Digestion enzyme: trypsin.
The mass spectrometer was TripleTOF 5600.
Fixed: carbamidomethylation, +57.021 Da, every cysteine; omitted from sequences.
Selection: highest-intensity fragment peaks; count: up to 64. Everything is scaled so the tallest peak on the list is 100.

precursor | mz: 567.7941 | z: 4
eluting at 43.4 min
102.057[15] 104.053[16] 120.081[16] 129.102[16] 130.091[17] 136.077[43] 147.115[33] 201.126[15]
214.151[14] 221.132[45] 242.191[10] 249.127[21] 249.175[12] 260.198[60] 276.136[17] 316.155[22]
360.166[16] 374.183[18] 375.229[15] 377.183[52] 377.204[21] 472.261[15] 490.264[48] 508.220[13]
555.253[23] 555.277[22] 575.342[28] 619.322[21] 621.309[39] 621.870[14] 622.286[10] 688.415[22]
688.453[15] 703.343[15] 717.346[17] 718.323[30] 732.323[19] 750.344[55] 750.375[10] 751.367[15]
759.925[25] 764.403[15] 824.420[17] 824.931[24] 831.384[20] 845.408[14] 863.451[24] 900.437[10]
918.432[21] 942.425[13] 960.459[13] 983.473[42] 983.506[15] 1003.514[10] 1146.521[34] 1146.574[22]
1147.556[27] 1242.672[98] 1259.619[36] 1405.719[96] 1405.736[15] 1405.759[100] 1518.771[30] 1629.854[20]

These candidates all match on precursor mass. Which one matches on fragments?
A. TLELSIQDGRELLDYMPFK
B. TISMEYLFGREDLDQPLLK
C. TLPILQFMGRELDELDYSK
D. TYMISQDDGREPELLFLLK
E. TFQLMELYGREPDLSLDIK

E, that is, TFQLMELYGREPDLSLDIK. Per candidate, the matched b and y ions number 1 for A, 2 for B, 1 for C, 2 for D and 14 for E.

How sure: high
Peak assignments:
mz,ion
102.057,imm. E
104.053,imm. M
120.081,imm. F
129.102,y1-H2O
136.077,imm. Y
147.115,y1
201.126,int LS
221.132,a2
249.127,b2
260.198,y2
276.136,int FQ
375.229,y3
377.183,b3
472.261,b4-H2O
490.264,b4
575.342,y5
621.309,b5
688.415,y6
750.344,b6
759.925,y13++
824.420,y14++
845.408,b7-H2O
1242.672,y11
1405.736,y12
1629.854,y14-H2O